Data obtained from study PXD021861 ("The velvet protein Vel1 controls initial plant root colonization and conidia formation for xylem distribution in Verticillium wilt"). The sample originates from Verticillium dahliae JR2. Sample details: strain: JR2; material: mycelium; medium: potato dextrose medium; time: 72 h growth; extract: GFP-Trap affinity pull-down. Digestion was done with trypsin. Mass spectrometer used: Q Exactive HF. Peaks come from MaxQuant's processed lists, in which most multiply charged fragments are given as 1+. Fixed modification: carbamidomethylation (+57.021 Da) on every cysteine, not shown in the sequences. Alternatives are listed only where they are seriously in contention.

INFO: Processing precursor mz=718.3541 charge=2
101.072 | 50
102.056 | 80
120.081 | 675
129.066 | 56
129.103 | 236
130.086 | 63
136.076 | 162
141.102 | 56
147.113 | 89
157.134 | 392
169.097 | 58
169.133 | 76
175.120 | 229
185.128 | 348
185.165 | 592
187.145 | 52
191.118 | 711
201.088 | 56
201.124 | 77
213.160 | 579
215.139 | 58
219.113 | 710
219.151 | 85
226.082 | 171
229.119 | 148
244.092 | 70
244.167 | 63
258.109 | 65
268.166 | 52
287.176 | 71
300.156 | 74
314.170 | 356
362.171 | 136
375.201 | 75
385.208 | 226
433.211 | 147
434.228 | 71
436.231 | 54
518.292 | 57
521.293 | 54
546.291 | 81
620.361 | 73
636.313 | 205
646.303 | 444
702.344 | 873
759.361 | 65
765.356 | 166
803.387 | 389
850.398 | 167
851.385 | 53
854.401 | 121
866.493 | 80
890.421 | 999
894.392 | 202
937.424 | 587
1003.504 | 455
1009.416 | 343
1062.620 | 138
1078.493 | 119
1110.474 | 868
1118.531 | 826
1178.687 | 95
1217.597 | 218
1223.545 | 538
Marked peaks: 175.120 [y1]; 436.231 [y3]; 636.313 [y5]; 765.356 [y6]; 894.392 [y7]; 1009.416 [y8]; 1110.474 [y9]; 1223.545 [y10]; 213.160 [b2]; 185.165 [a2]; 102.056 [immonium E]; 120.081 [immonium F]
Top hit: VLITDEEAEFNR
Confidence in the match: firm
Alternative assignments: none
Modified residues: none | Formula: C62H98N16O23 | Calculated mass: 1434.6991 Da | Share of listed intensity explained: 29% | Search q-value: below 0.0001 | Measured neutral mass: 1434.694 Da | Stretches of unproven order: V1-L2, A8-E9, F10-N11